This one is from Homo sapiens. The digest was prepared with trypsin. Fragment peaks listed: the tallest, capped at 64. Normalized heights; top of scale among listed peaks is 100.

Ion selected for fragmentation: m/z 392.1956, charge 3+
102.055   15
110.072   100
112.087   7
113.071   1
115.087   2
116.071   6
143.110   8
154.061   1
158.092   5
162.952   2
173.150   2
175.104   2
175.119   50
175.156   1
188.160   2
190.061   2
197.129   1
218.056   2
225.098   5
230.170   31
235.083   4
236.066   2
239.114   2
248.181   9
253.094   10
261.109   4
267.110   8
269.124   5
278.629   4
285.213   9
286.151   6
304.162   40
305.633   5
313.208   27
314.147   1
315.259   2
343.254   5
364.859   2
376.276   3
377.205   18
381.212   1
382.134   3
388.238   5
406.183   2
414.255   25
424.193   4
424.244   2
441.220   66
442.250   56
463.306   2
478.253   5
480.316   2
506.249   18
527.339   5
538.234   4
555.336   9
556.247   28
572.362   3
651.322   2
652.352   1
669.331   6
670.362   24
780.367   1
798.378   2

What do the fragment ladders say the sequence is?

Converting the precursor at m/z 392.1956 (3+) to neutral mass gives 1173.565 Da.

y series, read from the C-terminus, starting from water plus a proton (19.018):
y1 175.119: +156.101 = R
y2 304.162: +129.043 = E
y3 441.220: +137.058 = H
y4 556.247: +115.027 = D
y5 669.331: +113.084 = L/I
y6 798.378: +129.047 = E
MH+ - last y ion: 376.19 = M(+15.99) with the terminal +229.16

b series, reading in from the N-terminus, initial value a proton (1.007):
b1 377.205: +376.198 = M(+15.99) with the terminal +229.16
b2 506.249: +129.044 = E

The assignment is (+229.16)-M(+15.99)ELDHER, and calculation gives its mass as 1173.565 Da. The steps do not tell L from I, so the letters chosen there are not shown by the ladders.

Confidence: 0.99
Fragment matches:
102.055 Imm-E
110.072 Imm-H
112.087 Imm-R-17
158.092 y1-17
175.119 y1
225.098 int. DH-28
230.170 tag ion
239.114 int. HE-28
253.094 int. DH
267.110 int. HE
278.629 y4^2
286.151 y2-18
304.162 y2
377.205 b1
382.134 int. DHE
424.193 y3-17
441.220 y3
442.250 b2-64
478.253 a2
506.249 b2
538.234 y4-18
555.336 b3-64
556.247 y4
651.322 y5-18
669.331 y5
670.362 b4-64
780.367 y6-18
798.378 y6